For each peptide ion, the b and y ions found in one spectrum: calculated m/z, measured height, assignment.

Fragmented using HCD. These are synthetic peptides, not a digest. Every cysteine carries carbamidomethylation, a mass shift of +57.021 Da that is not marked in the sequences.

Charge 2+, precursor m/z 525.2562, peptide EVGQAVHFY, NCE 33
(182.081,420)(y1+) (229.118,170)(b2+) (283.142,10)(y4++) (286.140,30)(b3+) (329.150,200)(y2+) (382.690,10)(y6++)
(466.208,999)(y3+) (485.235,10)(b5+) (565.277,240)(y4+) (584.304,90)(b6+) (636.314,529)(y5+) (721.363,20)(b7+)
(764.373,30)(y6+) (821.394,669)(y7+) (920.462,30)(y8+)

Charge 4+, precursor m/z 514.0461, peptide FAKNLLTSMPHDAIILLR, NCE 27
(175.119,60)(y1+) (219.113,40)(b2+) (257.689,20)(y4++) (287.671,30)(b5++) (288.203,50)(y2+) (344.213,50)(b6++)
(347.208,20)(b3+) (394.737,50)(b7++) (401.287,140)(y3+) (456.255,40)(y12+++) (461.251,40)(b4+) (475.793,160)(y8++)
(514.371,480)(y4+) (524.319,719)(y9++) (574.335,470)(b5+) (589.839,120)(y10++) (612.357,40)(y16+++) (627.455,60)(y5+)
(633.355,280)(y11++) (636.036,50)(y17+++) (683.879,999)(y12++) (687.419,90)(b6+) (698.492,70)(y6+) (713.861,50)(b13++)
(740.421,40)(y13++) (770.403,30)(b14++) (813.519,100)(y7+) (853.985,10)(y15++) (950.578,40)(y8+) (1047.631,110)(y9+)

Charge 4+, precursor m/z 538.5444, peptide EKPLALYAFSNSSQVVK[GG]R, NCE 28
(175.119,150)(y1+) (258.145,70)(b2+) (258.666,30)(y3++) (308.200,50)(y4++) (372.230,30)(y5++) (408.237,80)(b7++)
(415.746,30)(y6++) (417.257,280)(y2+) (443.755,40)(b8++) (459.262,70)(y7++) (516.325,460)(y3+) (538.286,699)(y13+++)
(539.319,999)(b5+) (559.799,370)(y9++) (560.805,60)(b10++) (615.394,380)(y4+) (633.333,579)(y10++) (652.403,350)(b6+)
(661.343,40)(b12++) (668.852,470)(y11++) (743.452,230)(y5+) (750.384,340)(y12++) (768.888,80)(b14++) (815.466,180)(b7+)
(830.484,250)(y6+) (886.503,90)(b8+) (917.516,170)(y7+) (1031.559,100)(y8+) (1118.591,100)(y9+)

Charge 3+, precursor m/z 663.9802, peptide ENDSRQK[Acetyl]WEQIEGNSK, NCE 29
(147.113,90)(y1+) (234.145,160)(y2+) (244.093,80)(b2+) (324.172,50)(y6++) (348.188,80)(y3+) (405.209,589)(y4+)
(450.712,100)(b7++) (534.252,999)(y5+) (543.752,150)(b8++) (545.762,40)(y9++) (602.253,60)(b5+) (608.273,170)(b9++)
(630.815,40)(y10++) (647.336,929)(y6+) (672.302,100)(b10++) (728.844,20)(b11++) (730.311,250)(b6+) (772.894,130)(y12++)
(775.394,719)(y7+) (816.410,350)(y13++) (873.924,619)(y14++) (900.417,400)(b7+) (904.437,759)(y8+) (930.945,150)(y15++)
(1086.496,200)(b8+) (1090.516,340)(y9+) (1215.539,120)(b9+) (1343.597,40)(b10+)

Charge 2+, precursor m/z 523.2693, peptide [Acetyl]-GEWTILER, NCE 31
(175.119,190)(y1+) (229.082,40)(b2+) (304.162,160)(y2+) (409.232,80)(y6++) (415.161,90)(b3+) (417.246,480)(y3+)
(516.209,90)(b4+) (530.330,539)(y4+) (631.377,999)(y5+) (817.457,300)(y6+)

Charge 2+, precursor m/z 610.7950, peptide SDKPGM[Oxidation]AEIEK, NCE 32
(147.113,150)(y1+) (203.066,40)(b2+) (276.155,80)(y2+) (331.161,50)(b3+) (389.239,60)(y3+) (416.679,20)(b8++)
(428.214,20)(b4+) (445.718,120)(y8++) (509.766,320)(y9++) (518.282,40)(y4+) (567.279,30)(y10++) (589.319,50)(y5+)
(632.271,20)(b6+) (736.355,20)(y6+) (793.376,90)(y7+) (832.351,70)(b8+) (890.429,999)(y8+) (945.435,50)(b9+)
(1018.524,30)(y9+) (1074.477,50)(b10+)

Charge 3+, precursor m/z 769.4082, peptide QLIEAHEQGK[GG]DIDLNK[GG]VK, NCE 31
(147.113,330)(y1+) (242.150,430)(b2+) (488.319,220)(y3+) (602.362,400)(y4+) (679.375,170)(y10++) (715.446,539)(y5+)
(807.926,140)(y12++) (821.415,180)(b7+) (830.473,999)(y6+) (876.455,250)(y13++) (911.974,370)(y14++) (943.557,350)(y7+)
(976.495,589)(y15++) (1006.495,250)(b9+) (1033.037,809)(y16++) (1058.584,629)(y8+) (1089.579,190)(y17++) (1357.743,210)(y10+)

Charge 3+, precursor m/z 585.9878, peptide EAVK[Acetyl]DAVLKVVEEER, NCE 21
(175.119,10)(y1+) (201.087,70)(b2+) (300.155,30)(b3+) (304.162,40)(y2+) (331.161,50)(y5++) (380.695,20)(y6++)
(433.204,50)(y3+) (444.743,130)(y7++) (470.261,10)(b4+) (501.285,140)(y8++) (548.324,30)(b10++) (550.819,100)(y9++)
(562.247,260)(y4+) (597.858,10)(b11++) (643.851,999)(y11++) (661.315,210)(y5+) (728.904,759)(y12++) (760.384,90)(y6+)
(778.438,360)(y13++) (813.957,20)(y14++) (868.477,10)(b8+) (888.479,10)(y7+)

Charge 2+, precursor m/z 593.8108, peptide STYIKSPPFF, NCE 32
(166.086,759)(y1+) (189.087,260)(b2+) (313.155,80)(y2+) (352.150,170)(b3+) (389.211,120)(b7++) (410.207,160)(y3+)
(437.737,60)(b8++) (465.234,80)(b4+) (507.260,999)(y4+) (593.329,100)(b5+) (594.292,210)(y5+) (680.361,230)(b6+)
(722.387,320)(y6+) (777.414,170)(b7+) (835.471,240)(y7+) (874.467,20)(b8+) (998.535,160)(y8+) (1021.535,110)(b9+)

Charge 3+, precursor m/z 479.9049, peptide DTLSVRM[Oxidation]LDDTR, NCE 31
(175.119,50)(y1+) (217.082,240)(b2+) (276.167,999)(y2+) (330.166,10)(b3+) (391.194,100)(y3+) (461.724,60)(y7++)
(506.221,50)(y4+) (511.258,120)(y8++) (554.774,739)(y9++) (611.316,619)(y10++) (619.305,40)(y5+) (661.840,20)(y11++)
(766.340,10)(y6+)